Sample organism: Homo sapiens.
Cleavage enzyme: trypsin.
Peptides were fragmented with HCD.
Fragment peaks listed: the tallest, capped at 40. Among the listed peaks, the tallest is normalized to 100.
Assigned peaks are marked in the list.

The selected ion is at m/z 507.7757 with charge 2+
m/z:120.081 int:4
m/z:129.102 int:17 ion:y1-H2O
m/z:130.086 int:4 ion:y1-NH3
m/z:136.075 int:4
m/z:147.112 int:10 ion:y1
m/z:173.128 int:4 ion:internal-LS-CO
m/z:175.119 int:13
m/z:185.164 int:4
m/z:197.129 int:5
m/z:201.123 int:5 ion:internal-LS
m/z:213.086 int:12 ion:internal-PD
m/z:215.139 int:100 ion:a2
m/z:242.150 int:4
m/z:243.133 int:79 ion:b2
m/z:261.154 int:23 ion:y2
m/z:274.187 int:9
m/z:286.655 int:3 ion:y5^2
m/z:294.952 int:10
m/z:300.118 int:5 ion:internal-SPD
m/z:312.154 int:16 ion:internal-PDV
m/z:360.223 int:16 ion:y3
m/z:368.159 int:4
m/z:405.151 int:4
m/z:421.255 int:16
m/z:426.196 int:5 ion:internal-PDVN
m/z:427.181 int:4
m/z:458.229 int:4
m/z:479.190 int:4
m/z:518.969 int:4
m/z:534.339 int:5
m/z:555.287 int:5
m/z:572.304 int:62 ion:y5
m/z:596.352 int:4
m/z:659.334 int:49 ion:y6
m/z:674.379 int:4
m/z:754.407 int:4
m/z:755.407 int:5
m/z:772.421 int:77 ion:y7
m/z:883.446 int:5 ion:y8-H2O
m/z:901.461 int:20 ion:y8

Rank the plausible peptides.
LELSPDVNK (confidence 99%)

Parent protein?
Radial spoke head 10 homolog B2 (RSPH10B2, B2RC85), residues 700 to 708; it is shared, with other genes numbering 1.